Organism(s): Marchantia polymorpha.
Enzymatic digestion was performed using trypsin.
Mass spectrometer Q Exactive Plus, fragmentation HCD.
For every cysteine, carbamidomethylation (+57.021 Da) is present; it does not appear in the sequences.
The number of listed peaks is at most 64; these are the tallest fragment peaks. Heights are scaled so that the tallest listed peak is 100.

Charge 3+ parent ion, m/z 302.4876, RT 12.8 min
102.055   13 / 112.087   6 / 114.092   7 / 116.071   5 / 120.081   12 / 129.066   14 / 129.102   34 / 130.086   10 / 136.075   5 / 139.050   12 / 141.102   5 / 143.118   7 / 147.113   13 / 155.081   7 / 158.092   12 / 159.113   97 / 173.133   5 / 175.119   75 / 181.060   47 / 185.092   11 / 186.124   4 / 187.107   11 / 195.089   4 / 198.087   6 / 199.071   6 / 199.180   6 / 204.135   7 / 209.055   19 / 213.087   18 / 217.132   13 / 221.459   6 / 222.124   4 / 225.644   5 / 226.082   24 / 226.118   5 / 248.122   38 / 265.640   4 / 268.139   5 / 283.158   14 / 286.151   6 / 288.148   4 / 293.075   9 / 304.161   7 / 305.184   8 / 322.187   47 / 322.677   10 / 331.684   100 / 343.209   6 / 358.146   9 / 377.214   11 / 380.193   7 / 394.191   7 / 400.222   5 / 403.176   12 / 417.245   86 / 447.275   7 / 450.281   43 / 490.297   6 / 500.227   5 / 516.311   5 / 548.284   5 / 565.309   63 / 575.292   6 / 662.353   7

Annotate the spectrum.
175.119: y1, 322.187: y2, 450.281: y3, 225.644: y3^2+, 565.309: y4, 283.158: y4^2+, 331.684: y5^2+, 221.459: y5^3+, 158.092: y1-NH3, 217.132: y3-NH3^2+, 548.284: y4-NH3, 322.677: y5-H2O^2+, 380.193: y6-NH3^2+, 226.082: b2-H2O, 102.055: a1, 185.092: internal-PD-CO, 213.087: internal-PD, 112.087: Imm-R-NH3, 120.081: Imm-F

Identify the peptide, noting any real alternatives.
#1 ENPDKFR [99%]